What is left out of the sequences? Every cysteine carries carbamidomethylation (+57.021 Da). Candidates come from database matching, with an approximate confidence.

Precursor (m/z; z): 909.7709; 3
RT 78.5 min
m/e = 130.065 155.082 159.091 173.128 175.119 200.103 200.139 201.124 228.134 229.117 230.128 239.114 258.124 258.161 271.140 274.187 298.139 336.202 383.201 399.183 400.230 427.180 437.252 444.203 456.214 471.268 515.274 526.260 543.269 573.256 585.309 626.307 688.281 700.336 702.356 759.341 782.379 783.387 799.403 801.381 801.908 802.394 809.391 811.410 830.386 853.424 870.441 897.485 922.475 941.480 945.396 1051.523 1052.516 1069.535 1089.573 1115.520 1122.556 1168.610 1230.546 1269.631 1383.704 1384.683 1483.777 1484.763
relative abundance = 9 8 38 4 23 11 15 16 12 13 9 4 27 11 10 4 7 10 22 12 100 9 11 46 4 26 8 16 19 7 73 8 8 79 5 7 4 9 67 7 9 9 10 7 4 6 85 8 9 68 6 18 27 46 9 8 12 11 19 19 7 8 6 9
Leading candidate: WAWVTDADGLDIDTVQAAVDNAPGAR
How sure: 99%
Also possible: none
Theoretical neutral mass: 2726.2936 Da
Bonds covered: 19 of 25
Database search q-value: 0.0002
What each peak is: y1 = 175.119, y4 = 400.230, y5 = 471.268, y6 = 585.309, y7 = 700.336, y8 = 799.403, y9 = 870.441, y10 = 941.480, y11 = 1069.535, y12 = 1168.610, y14 = 1384.683, b2 = 258.124, b3 = 444.203, b4 = 543.269, b6 = 759.341, b7 = 830.386, b8 = 945.396, b10 = 1115.520, b11 = 1230.546, y4-NH3 = 383.201, y8-NH3 = 782.379, y9-NH3 = 853.424, y11-H2O = 1051.523, y11-NH3 = 1052.516, y11-H2O^2+ = 526.260, b5-H2O = 626.307, a2 = 230.128, a4 = 515.274, a7 = 802.394, internal PG = 155.082, internal VT-CO = 173.128, internal QA = 200.103, internal VQ-CO = 200.139, internal VT = 201.124, internal VQ = 228.134, internal LD = 229.117, internal QAA = 271.140, immonium W = 159.091

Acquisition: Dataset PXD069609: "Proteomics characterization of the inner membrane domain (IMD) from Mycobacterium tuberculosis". The sample derives from Mycobacterium tuberculosis TBR27. Experimental condition: material: inner membrane domain fraction; medium: Middlebrook 7H9 with OADC. Proteins were subjected to digestion with trypsin. Which instrument? Q Exactive.